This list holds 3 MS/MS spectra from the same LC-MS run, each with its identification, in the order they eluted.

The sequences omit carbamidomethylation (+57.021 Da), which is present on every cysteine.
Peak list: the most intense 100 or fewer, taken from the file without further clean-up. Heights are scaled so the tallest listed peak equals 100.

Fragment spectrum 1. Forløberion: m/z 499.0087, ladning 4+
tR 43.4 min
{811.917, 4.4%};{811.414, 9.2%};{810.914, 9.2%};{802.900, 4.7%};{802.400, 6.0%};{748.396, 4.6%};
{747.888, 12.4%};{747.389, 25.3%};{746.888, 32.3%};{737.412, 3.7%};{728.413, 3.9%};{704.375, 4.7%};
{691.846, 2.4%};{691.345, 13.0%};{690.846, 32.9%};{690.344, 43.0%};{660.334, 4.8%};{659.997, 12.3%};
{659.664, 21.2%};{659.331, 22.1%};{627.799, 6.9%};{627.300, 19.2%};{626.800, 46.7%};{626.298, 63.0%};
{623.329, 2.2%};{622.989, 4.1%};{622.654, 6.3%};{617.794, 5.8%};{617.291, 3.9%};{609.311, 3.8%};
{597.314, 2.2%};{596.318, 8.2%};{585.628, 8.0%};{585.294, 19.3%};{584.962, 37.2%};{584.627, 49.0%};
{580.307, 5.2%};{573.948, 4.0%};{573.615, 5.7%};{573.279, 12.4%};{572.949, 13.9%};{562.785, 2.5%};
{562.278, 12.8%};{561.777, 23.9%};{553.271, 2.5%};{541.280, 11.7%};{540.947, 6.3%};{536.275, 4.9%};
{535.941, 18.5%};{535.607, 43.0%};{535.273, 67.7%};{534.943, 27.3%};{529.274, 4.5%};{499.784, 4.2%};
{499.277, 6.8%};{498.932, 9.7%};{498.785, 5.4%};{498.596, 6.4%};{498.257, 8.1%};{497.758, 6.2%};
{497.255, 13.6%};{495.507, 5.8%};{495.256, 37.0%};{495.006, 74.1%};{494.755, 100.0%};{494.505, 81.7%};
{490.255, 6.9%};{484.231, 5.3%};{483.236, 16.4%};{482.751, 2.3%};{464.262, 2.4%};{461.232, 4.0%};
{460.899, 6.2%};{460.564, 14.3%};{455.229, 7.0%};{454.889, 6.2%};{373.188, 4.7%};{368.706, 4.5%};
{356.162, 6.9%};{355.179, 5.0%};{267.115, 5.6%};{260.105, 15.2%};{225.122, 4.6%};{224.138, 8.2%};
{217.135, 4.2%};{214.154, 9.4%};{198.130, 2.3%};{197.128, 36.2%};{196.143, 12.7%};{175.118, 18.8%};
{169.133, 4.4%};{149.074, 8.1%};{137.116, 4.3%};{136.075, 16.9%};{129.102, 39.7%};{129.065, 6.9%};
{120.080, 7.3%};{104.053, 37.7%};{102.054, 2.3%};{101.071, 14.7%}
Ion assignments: 175.118 y1, 580.307 y4, 368.706 y5++, 497.255 y7++, 561.777 y8++, 626.298 y9++, 690.344 y10++, 460.564 y10+++, 746.888 y11++, 810.914 y12++, 540.947 y12+++, 584.627 y13+++, 373.188 b3, 617.291 y9-H2O++, 802.400 y12-NH3++, 224.138 b2-H2O, 225.122 b2-NH3, 355.179 b3-H2O, 356.162 b3-NH3, 483.236 b4-H2O, 596.318 b5-H2O, 101.071 a1, 214.154 a2, 494.505 parent-H2O++++, 494.755 parent-NH3++++, 260.105 int MQ, 102.054 immonium E, 104.053 immonium M, 136.075 immonium Y, 460.899 y10+++ isotope, 461.232 y10+++ 2nd isotope, 495.006 parent-NH3++++ isotope, 495.256 parent-NH3++++ 2nd isotope, 495.507 parent-NH3++++ 3rd isotope, 497.758 y7++ isotope, 541.280 y12+++ isotope, 562.278 y8++ isotope, 562.785 y8++ 2nd isotope, 584.962 y13+++ isotope, 585.294 y13+++ 2nd isotope, 585.628 y13+++ 3rd isotope, 617.794 y9-H2O++ isotope, 626.800 y9++ isotope, 627.300 y9++ 2nd isotope, 627.799 y9++ 3rd isotope, 690.846 y10++ isotope, 691.345 y10++ 2nd isotope, 691.846 y10++ 3rd isotope, 747.389 y11++ isotope, 747.888 y11++ 2nd isotope, 748.396 y11++ 3rd isotope, 802.900 y12-NH3++ isotope, 811.414 y12++ isotope, 811.917 y12++ 2nd isotope
Putative IDs:
#1 QLMQLKEEQERYIER (99%)

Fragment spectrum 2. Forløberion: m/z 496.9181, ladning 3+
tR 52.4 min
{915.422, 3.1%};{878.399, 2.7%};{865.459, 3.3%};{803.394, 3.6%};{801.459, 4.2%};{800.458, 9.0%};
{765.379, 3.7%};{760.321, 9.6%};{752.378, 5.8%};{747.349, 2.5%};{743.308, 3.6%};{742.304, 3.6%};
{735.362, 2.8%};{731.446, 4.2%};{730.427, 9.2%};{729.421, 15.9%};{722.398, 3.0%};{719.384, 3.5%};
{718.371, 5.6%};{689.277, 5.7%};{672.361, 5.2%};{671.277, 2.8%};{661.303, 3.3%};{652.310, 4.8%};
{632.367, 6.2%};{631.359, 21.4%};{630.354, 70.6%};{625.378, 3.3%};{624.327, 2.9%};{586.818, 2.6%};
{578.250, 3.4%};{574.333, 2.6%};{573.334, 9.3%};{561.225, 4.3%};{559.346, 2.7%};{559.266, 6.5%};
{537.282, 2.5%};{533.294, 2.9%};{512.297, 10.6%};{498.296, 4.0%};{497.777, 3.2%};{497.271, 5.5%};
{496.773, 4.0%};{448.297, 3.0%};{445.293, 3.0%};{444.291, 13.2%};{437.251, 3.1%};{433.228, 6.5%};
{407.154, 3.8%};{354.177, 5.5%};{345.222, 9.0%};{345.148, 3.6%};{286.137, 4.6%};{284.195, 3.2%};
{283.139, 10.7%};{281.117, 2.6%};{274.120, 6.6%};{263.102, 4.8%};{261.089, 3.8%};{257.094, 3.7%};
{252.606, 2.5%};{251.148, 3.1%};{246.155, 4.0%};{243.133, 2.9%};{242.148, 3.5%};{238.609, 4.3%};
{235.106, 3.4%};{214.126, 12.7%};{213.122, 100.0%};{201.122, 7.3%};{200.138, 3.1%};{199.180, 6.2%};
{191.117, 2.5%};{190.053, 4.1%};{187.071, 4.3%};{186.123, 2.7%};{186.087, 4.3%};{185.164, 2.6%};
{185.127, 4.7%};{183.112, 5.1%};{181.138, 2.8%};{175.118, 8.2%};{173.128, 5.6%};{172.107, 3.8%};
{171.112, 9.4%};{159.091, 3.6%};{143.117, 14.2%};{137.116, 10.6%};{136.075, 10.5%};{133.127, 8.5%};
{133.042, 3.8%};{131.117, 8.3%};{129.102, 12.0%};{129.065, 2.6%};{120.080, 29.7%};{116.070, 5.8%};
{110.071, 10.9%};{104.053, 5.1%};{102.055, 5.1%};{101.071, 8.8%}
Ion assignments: 175.118 y1, 246.155 y2, 345.222 y3, 444.291 y4, 573.334 y5, 630.354 y6, 729.421 y7, 800.458 y8, 263.102 b2, 407.154 b4, 561.225 b6, 760.321 b8, 671.277 b7-H2O, 742.304 b8-H2O, 235.106 a2, 283.139 int PGQ, 286.137 int VGE, 354.177 int PGQA, 101.071 immonium Q, 102.055 immonium E, 120.080 immonium F, 445.293 y4 isotope, 574.333 y5 isotope, 631.359 y6 isotope, 632.367 y6 2nd isotope, 730.427 y7 isotope, 801.459 y8 isotope
Putative IDs:
#1 FDGSPGQAVGEVVAR (99%)

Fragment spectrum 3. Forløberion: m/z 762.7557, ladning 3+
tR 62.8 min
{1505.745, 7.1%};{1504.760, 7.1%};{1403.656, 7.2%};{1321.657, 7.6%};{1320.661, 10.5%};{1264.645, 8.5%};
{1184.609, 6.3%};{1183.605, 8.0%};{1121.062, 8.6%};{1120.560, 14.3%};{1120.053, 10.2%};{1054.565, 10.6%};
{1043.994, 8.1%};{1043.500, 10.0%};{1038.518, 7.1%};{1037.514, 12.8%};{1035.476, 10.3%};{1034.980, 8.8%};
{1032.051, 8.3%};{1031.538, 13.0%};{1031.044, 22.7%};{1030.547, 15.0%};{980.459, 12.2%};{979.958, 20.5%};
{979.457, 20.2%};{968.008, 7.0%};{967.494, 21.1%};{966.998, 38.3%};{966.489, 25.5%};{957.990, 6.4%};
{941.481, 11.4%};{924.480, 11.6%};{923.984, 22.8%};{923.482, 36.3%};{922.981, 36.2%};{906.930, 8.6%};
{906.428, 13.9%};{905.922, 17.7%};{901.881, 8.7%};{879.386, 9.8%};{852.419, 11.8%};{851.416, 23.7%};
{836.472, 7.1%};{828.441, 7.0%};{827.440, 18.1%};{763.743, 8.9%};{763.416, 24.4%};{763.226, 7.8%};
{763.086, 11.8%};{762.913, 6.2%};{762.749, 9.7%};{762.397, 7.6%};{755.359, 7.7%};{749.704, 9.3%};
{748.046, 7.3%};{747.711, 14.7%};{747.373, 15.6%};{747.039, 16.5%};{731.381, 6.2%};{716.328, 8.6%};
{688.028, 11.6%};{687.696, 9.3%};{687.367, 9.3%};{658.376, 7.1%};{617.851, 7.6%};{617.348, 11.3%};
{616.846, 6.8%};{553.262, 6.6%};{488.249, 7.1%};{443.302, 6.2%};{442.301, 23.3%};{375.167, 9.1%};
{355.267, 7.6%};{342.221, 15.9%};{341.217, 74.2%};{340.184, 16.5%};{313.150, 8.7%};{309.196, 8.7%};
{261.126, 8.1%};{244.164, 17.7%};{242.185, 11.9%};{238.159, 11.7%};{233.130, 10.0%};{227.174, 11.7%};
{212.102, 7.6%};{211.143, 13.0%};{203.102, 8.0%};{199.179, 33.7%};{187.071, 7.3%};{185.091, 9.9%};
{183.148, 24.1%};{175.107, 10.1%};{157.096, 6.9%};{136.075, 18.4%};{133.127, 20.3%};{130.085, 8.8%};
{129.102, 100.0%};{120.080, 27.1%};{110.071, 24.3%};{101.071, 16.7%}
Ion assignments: 244.164 y2, 341.217 y3, 827.440 y7, 941.481 y8, 1054.565 y9, 1183.605 y10, 1320.661 y11, 922.981 y17++, 966.489 y18++, 1030.547 y19++, 687.367 y19+++, 227.174 b2, 355.267 b3, 442.301 b4, 616.846 b12++, 129.102 y1-H2O, 130.085 y1-NH3, 199.179 a2, 762.749 parent+++, 313.150 int SPAG, 101.071 immonium Q, 110.071 immonium H, 120.080 immonium F, 342.221 y3 isotope, 443.302 b4 isotope, 687.696 y19+++ isotope, 688.028 y19+++ 2nd isotope, 763.086 parent+++ isotope, 763.416 parent+++ 2nd isotope, 828.441 y7 isotope, 923.482 y17++ isotope, 923.984 y17++ 2nd isotope, 924.480 y17++ 3rd isotope, 966.998 y18++ isotope, 967.494 y18++ 2nd isotope, 1031.044 y19++ isotope, 1031.538 y19++ 2nd isotope, 1184.609 y10 isotope, 1321.657 y11 isotope
Putative IDs:
#1 ILKSPAGSIVHELNPNFQPPK (99%)

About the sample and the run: The sample is from Homo sapiens. Conditions of this sample: extract: whole proteome; method: triplex SILAC (light/medium/heavy), basic reversed-phase fractionation, Q Exactive; silac mix: light lenalidomide 1 uM, medium lenalidomide 10 uM, heavy DMSO; fraction: 21. The digest was prepared with trypsin. Note that fragmentation was by HCD.